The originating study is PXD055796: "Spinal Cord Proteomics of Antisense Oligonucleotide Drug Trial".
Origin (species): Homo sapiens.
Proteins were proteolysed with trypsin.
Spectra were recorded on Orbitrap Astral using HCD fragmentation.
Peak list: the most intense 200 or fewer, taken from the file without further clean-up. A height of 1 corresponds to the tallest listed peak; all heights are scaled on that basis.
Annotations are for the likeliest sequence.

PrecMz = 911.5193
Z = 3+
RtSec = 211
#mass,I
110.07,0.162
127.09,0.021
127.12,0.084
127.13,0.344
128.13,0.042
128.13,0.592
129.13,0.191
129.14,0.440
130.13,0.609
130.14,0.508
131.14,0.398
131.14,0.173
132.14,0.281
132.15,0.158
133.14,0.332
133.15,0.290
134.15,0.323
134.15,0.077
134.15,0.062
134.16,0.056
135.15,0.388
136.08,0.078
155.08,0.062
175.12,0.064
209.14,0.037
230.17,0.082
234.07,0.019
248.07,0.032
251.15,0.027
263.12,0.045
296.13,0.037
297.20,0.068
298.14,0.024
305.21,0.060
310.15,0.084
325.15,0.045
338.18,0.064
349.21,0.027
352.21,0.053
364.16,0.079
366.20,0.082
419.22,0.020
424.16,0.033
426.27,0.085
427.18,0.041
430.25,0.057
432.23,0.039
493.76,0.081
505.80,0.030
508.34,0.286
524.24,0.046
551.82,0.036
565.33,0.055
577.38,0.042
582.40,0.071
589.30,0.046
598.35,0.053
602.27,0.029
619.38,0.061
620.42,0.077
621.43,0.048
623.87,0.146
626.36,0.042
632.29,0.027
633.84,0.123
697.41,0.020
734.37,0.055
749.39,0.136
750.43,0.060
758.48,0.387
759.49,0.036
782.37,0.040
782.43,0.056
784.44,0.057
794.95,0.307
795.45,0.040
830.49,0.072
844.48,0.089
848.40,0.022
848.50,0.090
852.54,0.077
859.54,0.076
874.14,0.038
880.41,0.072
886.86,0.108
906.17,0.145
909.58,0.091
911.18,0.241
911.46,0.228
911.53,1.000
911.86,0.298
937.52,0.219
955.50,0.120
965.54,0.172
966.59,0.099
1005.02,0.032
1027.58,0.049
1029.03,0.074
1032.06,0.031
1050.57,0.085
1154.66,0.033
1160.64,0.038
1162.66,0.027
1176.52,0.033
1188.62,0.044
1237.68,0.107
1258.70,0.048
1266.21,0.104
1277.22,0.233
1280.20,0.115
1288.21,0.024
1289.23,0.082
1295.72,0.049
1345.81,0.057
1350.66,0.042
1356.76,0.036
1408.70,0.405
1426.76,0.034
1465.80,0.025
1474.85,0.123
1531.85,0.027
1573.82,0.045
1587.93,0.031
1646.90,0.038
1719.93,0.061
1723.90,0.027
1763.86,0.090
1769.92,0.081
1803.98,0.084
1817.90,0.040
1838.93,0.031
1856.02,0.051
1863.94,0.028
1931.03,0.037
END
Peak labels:
y2+ +GK(tmtpro): 508.34
y3+ +I: 621.43
y4+ +H: 758.48
y5+ +T: 859.54
y9+: 1258.70
b2+ +(tmtpro)-K(tmtpro)D: 852.54
b3+ +G: 909.58
b4++ +T: 505.80
b6++ +HV: 623.87
b7+ +V: 1345.81
b8+ +E: 1474.85
b9++ +N: 794.95
b10++ +V: 844.48
b12++ +DA: 937.52
y7-H2O+: 1027.58
y12-H2O++: 784.44
b5-H2O++: 565.33
b12-H2O+: 1856.02
precursor+++: 911.53
internal-GTH: 296.13
internal-ATH: 310.15
internal-THV: 338.18
immonium H: 110.07
whole tag: 305.21
reporter: 127.12
reporter: 127.13
reporter: 128.13
reporter: 128.13
reporter: 129.13
reporter: 129.14
reporter: 130.13
reporter: 130.14
reporter: 131.14
reporter: 131.14
reporter: 132.14
reporter: 132.15
reporter: 133.14
reporter: 133.15
reporter: 134.15
reporter: 134.15
reporter: 134.15
reporter: 134.16
reporter: 135.15
b9++ M+1: 795.45
precursor+++ M+1: 911.86
Candidate: (tmtpro)-K(tmtpro)DGTHVVENVDATHIGK(tmtpro)
Probability correct: 99%
Calculated mass: 2731.5439 Da
Bond coverage: 12 of 16
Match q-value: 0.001
Observed mass: 2731.536 Da